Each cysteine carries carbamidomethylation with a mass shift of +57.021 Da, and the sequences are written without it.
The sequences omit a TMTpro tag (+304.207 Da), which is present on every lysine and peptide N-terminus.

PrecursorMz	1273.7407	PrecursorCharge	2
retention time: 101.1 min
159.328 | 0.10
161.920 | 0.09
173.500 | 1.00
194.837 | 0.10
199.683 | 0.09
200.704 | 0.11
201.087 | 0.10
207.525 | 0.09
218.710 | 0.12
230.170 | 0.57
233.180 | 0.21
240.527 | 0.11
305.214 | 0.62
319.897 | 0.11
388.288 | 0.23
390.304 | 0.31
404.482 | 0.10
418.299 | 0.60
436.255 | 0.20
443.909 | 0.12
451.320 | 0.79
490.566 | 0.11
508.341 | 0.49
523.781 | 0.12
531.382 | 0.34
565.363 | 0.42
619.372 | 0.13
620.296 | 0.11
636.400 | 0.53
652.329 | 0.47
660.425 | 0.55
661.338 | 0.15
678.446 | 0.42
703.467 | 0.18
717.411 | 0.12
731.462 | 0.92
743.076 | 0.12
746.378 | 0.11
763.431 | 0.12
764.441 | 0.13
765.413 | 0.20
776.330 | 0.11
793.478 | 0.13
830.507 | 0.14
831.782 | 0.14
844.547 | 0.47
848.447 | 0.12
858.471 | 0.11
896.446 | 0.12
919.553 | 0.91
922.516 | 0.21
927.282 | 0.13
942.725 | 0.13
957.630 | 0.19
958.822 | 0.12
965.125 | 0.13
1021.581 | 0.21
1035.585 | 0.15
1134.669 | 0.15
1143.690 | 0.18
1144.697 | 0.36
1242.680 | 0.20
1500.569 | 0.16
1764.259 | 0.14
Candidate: LLEALLGEAGLQDPSVQGK (confidence 99%)
PTMs: only the fixed ones | Calculated mass: 2545.4612 Da | Intensity explained: 44% | Cleavages seen: 11 of 18 | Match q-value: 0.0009 | Protein match: ATP-binding cassette sub-family A member 7 (Abca7, Q7TNJ2) | Protein positions: 1310-1328 | Taxon: Rattus norvegicus | Stretches of unproven order: G7-E8, A9-D13, P14-V16
Ion assignments: y1 451.320; y2 508.341; y3 636.400; y6 919.553; b1 418.299; b2 531.382; b3 660.425; b4 731.462; b5 844.547; b6 957.630; b8 1143.690; y3-NH3 619.372; a1 390.304; a4 703.467; intact tag 305.214
Probable co-eluting peptide: MTDIM(+15.99)TEGITIVEDINK/2 at m/z 1274.18, with y2 565.363; b3 652.329; y3 678.446; b4 765.413; y4 793.478; y5 922.516; y6 1021.581; y7 1134.669

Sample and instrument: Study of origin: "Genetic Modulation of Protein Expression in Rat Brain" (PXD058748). The sample was taken from Rattus norvegicus. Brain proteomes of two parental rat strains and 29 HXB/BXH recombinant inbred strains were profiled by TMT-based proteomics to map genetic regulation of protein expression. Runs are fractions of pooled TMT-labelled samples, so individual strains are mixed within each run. The sample: material: whole brain. Peptides were generated by digestion with trypsin. Note that the data were acquired on Orbitrap Fusion with HCD fragmentation.